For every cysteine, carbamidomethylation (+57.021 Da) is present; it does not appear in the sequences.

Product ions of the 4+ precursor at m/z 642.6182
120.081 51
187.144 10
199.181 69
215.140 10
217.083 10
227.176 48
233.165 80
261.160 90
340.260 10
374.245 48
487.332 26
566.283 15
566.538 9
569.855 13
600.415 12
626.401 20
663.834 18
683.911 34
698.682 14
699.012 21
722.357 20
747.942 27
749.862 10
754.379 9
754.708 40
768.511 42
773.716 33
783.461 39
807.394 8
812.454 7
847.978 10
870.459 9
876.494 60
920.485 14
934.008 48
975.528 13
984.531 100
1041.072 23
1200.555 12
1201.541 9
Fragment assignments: 120.081 [F immonium] | 187.144 [internal-IT-CO] | 199.181 [internal-LI-CO] | 215.140 [internal-IT] | 217.083 [internal-TD] | 227.176 [internal-LI] | 233.165 [a_2] | 261.160 [b_2] | 340.260 [internal-LIL] | 374.245 [b_3] | 487.332 [b_4] | 569.855 [y_10 2+] | 600.415 [b_5] | 626.401 [y_11 2+] | 683.911 [y_12 2+] | 747.942 [y_13 2+] | 768.511 [y_7] | 783.461 [y_14 2+] | 847.978 [y_15 2+] | 876.494 [y_16 2+] | 934.008 [y_17 2+] | 975.528 [b_18-H2O 2+] | 984.531 [b_18 2+] | 1041.072 [b_19 2+]
Candidate: FLILITDGEAQDIVRDPAIALRK - 98%
Modified residues: none | Precursor error: -1.8 ppm

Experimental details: The analysed material came from Mus musculus. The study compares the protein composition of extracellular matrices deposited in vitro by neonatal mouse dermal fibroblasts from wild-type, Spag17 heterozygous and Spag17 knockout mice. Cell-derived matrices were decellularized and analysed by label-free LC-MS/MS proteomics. The sample: material: extracellular matrix deposited by neonatal dermal fibroblasts; genotype: wild type; extract: decellularized matrix, urea solubilized, deglycosylated, Lys-C/trypsin digest. Digestion enzyme: trypsin. Acquisition instrument: LTQ Orbitrap Velos.